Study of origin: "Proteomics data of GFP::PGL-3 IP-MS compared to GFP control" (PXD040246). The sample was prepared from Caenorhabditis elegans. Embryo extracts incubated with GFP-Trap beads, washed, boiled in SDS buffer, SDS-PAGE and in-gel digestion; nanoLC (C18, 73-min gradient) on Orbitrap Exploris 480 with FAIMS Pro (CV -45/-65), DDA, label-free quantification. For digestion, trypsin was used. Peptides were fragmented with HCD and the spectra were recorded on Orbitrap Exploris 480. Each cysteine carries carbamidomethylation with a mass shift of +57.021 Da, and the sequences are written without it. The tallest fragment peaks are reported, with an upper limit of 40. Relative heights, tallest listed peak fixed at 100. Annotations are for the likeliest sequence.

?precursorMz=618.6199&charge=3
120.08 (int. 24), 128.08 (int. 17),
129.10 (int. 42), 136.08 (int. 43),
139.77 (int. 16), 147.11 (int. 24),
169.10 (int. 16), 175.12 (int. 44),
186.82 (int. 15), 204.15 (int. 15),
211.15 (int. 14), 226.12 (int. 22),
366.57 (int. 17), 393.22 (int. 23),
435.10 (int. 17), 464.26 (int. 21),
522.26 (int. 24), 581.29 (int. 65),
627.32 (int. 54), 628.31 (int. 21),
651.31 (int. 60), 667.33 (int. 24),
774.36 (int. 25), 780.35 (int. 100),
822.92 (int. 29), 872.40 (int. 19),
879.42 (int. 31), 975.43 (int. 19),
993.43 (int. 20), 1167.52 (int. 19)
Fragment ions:
ion	m/z
y1	175.12
y3	393.22
y4	522.26
y5	651.31
y6	780.35
y7	879.42
b4	464.26
b5	627.32
b6	774.36
b8	975.43
immonium F	120.08
immonium Y	136.08
Plausible peptides:
1) IHNVYM(+15.99)SNVEEEFAR (confidence 99%)
PTMs: oxidation on M6; Monoisotopic mass: 1852.8414 Da; Precursor mass error: -1.9 ppm; Matched intensity: 53%; Cleavages seen: 9 of 14; Protein: CCR4-NOT transcription complex subunit 7 (ccf-1, Q17345); Residues: 23-37; Observed mass: 1852.838 Da; Stretches of unproven order: I1-V4, S7-N8, F13-A14